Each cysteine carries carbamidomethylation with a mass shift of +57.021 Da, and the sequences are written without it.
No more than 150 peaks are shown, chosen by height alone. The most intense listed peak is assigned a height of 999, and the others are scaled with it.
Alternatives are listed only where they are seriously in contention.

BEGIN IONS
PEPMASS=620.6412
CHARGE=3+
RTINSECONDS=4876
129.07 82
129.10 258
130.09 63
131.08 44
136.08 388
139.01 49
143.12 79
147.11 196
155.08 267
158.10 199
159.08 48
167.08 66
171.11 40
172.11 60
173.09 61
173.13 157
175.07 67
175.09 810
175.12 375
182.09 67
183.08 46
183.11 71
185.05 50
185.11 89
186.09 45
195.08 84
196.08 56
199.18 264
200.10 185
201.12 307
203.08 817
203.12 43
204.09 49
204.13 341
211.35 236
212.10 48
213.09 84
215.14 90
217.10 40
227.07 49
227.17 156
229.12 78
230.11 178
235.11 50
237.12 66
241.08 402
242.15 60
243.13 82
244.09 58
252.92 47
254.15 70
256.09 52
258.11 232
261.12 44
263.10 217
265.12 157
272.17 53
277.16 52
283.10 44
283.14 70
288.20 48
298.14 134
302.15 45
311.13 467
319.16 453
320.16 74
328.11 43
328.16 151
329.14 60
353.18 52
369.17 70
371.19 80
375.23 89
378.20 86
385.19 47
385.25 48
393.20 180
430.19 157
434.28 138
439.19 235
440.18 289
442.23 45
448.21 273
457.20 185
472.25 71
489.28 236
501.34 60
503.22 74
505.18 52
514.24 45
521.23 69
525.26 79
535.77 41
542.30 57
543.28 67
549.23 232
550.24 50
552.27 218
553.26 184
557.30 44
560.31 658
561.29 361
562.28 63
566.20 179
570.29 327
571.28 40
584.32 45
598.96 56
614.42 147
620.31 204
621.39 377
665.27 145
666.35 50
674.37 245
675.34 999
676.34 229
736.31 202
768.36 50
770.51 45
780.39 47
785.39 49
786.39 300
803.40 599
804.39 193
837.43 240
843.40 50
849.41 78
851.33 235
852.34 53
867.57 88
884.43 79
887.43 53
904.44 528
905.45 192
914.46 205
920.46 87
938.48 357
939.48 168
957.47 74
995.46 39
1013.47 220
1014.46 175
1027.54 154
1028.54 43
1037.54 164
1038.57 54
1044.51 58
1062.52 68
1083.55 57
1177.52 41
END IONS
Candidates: {"QAQEILDSATQDANSIR": "secure, 99%"}
Monoisotopic mass: 1858.9021 Da; Precursor mass error: -0.2 ppm; Share of listed intensity explained: 33%; Bond coverage: 13 of 16; Precursor neutral mass: 1858.902 Da
Peak labels:
158.10  y1-NH3
172.11  a2
175.12  y1
182.09  b2-H2O
183.08  b2-NH3
200.10  b2
288.20  y2
311.13  b3-NH3
328.16  b3
329.14  int AQE
353.18  int QEI-H2O
371.19  int QEI
375.23  y3
393.20  y7-H2O(2+)
439.19  b4-H2O
440.18  b4-NH3
442.23  int AQEI
457.20  b4
472.25  y4-NH3
489.28  y4
542.30  y5-H2O
543.28  y5-NH3
552.27  b5-H2O
553.26  b5-NH3
560.31  y5
570.29  b5
666.35  b6-NH3
675.34  y6
676.34  y6 13C
780.39  b7-H2O
785.39  y7-H2O
803.40  y7
904.44  y8
905.45  y8 13C
957.47  y9-H2O
1044.51  y10-H2O
1062.52  y10

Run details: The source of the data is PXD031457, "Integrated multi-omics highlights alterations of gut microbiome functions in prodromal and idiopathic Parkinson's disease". Fecal proteins reduced (DTT), alkylated (iodoacetamide), SP3 bead clean-up, trypsin digestion, two peptide elution fractions; nanoLC on Acclaim PepMap C18 coupled via TriVersa NanoMate to Q Exactive HF, full MS 350-1550 m/z at 120,000 resolution, label-free. Experimental condition: organism: human gut metagenome; material: feces; clinical group: idiopathic REM sleep behaviour disorder. Protein cleavage by trypsin. The spectra were recorded on Q Exactive HF.